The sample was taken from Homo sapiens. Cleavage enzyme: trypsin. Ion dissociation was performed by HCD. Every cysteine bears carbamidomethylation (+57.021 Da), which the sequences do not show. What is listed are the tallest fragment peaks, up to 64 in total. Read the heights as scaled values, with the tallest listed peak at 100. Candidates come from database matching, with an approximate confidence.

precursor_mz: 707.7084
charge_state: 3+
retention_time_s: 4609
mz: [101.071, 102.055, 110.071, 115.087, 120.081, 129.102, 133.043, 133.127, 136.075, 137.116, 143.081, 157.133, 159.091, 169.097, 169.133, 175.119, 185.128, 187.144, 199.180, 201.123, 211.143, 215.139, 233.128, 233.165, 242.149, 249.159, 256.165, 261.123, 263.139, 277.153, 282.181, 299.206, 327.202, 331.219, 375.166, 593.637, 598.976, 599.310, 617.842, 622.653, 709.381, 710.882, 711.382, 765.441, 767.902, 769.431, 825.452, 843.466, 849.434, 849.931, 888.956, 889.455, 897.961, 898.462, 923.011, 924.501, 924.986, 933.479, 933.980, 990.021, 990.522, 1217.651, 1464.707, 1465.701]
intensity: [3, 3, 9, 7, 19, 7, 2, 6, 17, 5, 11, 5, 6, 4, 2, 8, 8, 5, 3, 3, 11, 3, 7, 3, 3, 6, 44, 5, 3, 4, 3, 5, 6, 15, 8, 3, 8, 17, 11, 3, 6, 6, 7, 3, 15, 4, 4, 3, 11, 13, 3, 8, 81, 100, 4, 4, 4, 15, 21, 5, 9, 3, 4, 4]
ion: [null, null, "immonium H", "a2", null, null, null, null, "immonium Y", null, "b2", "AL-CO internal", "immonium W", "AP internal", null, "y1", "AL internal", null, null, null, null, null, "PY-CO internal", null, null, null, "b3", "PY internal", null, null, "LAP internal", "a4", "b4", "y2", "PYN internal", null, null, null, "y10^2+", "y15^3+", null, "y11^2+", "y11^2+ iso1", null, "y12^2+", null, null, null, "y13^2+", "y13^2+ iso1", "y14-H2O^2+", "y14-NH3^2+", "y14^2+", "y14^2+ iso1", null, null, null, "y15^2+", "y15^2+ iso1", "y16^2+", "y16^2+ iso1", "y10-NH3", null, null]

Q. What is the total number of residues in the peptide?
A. 18 residues long.

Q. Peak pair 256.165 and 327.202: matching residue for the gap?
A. The peaks are 71.037 apart, matching alanine (A) with residue mass 71.037.

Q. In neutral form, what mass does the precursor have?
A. Neutral mass: 2120.103 Da; formula: (m/z − 1.00728) × 3.

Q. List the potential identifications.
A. AALAPYNWPVWLGVHDRR (confidence 99%)